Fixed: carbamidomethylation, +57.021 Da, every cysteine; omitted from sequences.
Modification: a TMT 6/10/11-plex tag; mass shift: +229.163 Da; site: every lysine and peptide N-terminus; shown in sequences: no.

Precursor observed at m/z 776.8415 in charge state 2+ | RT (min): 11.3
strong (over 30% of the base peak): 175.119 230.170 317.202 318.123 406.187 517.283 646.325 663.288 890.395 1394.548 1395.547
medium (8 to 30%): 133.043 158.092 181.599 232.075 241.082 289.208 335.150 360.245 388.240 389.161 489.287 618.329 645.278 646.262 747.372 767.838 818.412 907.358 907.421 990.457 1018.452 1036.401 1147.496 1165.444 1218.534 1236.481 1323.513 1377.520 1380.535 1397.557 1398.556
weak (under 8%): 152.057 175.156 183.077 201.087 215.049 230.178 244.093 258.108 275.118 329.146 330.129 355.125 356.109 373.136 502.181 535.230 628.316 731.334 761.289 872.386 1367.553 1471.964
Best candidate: SAEEEDQEACR
Reliability: 99%
PTMs: only the fixed ones; Chemical formula: C57[13C]4H98N17[15N]O27S; Calculated monoisotopic mass: 1551.6674 Da; Mass error: +0.7 ppm; Matched intensity: 77%; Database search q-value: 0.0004; Source protein: Nestin (Nes, P21263); Position in protein: 773-783; Stretches of unproven order: E5-D6
Fragment assignments: 133.043 -> imm(C(cam)), 158.092 -> y1-NH3, 175.119 -> y1, 183.077 -> int(AE-H2O), 201.087 -> int(AE), 230.170 -> intact tag, 232.075 -> int(AC), 244.093 -> int(DQ), 258.108 -> int(QE), 289.208 -> a1, 317.202 -> b1, 318.123 -> y2-NH3, 329.146 -> int(QEA), 330.129 -> int(AEE), 335.150 -> y2, 355.125 -> int(EDQ-H2O), 360.245 -> a2, 373.136 -> int(EDQ), 388.240 -> b2, 389.161 -> y3-NH3, 406.187 -> y3, 489.287 -> a3, 502.181 -> int(EEDQ), 517.283 -> b3, 535.230 -> y4, 618.329 -> a4, 628.316 -> b4-H2O, 645.278 -> y5-H2O, 646.262 -> y5-NH3, 646.325 -> b4, 663.288 -> y5, 761.289 -> y6-NH3, 767.838 -> precursor-H2O++, 872.386 -> b6-H2O, 890.395 -> b6, 907.358 -> y7, 990.457 -> a7, 1018.452 -> b7, 1036.401 -> y8, 1147.496 -> b8, 1165.444 -> y9, 1218.534 -> b9, 1236.481 -> y10

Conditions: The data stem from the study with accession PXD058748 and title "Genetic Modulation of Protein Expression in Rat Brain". Sample origin: Rattus norvegicus. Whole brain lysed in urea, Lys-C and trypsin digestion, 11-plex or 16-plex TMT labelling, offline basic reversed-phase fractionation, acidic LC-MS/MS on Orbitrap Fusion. Recorded for this sample: material: whole brain. The peptides come from proteins digested with trypsin. The instrument was Orbitrap Fusion, and the fragmentation method was HCD.